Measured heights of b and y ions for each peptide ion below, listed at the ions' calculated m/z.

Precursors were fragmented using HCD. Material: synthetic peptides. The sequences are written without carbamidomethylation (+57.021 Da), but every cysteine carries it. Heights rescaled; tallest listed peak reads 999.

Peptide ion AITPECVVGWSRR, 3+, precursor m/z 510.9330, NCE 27
175.119 43 "y_1"
185.128 199 "b_2"
286.176 76 "b_3"
510.264 365 "y_8++"
574.785 70 "y_9++"
623.311 760 "y_10++"
673.835 999 "y_11++"
678.840 17 "b_12++"
730.377 32 "y_12++"

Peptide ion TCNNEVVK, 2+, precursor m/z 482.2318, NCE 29
147.113 378 "y_1"
246.181 220 "y_2"
262.086 361 "b_2"
345.250 82 "y_3"
431.708 452 "y_7++"
474.292 49 "y_4"
588.335 154 "y_5"
619.214 62 "b_5"
702.378 999 "y_6"
862.409 236 "y_7"

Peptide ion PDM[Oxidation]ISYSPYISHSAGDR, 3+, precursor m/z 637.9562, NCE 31
175.119 248 "y_1"
213.087 427 "b_2"
321.651 219 "y_6++"
347.167 89 "y_3"
360.122 914 "b_3"
365.167 206 "y_7++"
418.204 156 "y_4"
421.709 114 "y_8++"
473.206 241 "b_4"
503.241 85 "y_9++"
505.237 536 "y_5"
551.767 823 "y_10++"
560.238 109 "b_5"
595.283 588 "y_11++"
642.295 455 "y_6"
676.815 265 "y_12++"
720.331 567 "y_13++"
723.302 34 "b_6"
729.327 999 "y_7"
776.873 227 "y_14++"
783.351 44 "b_14++"
810.334 162 "b_7"
842.411 333 "y_8"
850.391 102 "y_15++"
907.904 90 "y_16++"
1005.475 146 "y_9"
1070.450 105 "b_9"
1102.528 470 "y_10"
1189.560 152 "y_11"
1352.623 43 "y_12"
1439.655 53 "y_13"

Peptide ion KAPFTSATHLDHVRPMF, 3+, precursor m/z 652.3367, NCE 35
166.086 234 "y_1"
200.139 364 "b_2"
297.127 58 "y_2"
393.708 146 "y_6++"
394.180 259 "y_3"
451.221 50 "y_7++"
471.246 61 "b_9++"
507.763 90 "y_8++"
550.281 362 "y_4"
576.293 364 "y_9++"
626.816 211 "y_10++"
649.349 311 "y_5"
653.831 28 "b_12++"
662.335 135 "y_11++"
703.365 35 "b_13++"
703.377 35 "b_7"
705.851 360 "y_12++"
756.375 999 "y_13++"
786.408 857 "y_6"
804.425 59 "b_8"
829.909 621 "y_14++"
878.435 707 "y_15++"
901.435 600 "y_7"
913.954 155 "y_16++"
1014.519 374 "y_8"
1151.578 229 "y_9"
1252.625 111 "y_10"
1323.663 39 "y_11"
1410.695 14 "y_12"

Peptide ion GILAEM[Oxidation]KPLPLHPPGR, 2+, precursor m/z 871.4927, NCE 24
426.246 999 "y_4"
484.277 79 "b_5"
563.305 137 "y_5"
629.858 215 "y_11++"
694.379 82 "y_12++"
729.898 234 "y_13++"
759.407 112 "b_7"
773.442 259 "y_7"
786.440 231 "y_14++"
969.544 162 "b_9"
983.578 735 "y_9"
1111.673 77 "y_10"
1179.681 89 "b_11"
1316.740 726 "b_12"
1387.751 82 "y_12"

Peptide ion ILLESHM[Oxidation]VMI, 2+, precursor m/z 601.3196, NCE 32
132.102 266 "y_1"
227.175 999 "b_2"
263.142 278 "y_2"
340.259 64 "b_3"
420.718 263 "b_7++"
470.252 119 "b_8++"
646.305 77 "y_5"
693.393 56 "b_6"
733.337 130 "y_6"
840.428 421 "b_7"
862.380 124 "y_7"
939.497 438 "b_8"
975.464 407 "y_8"
1070.537 136 "b_9"
1088.548 110 "y_9"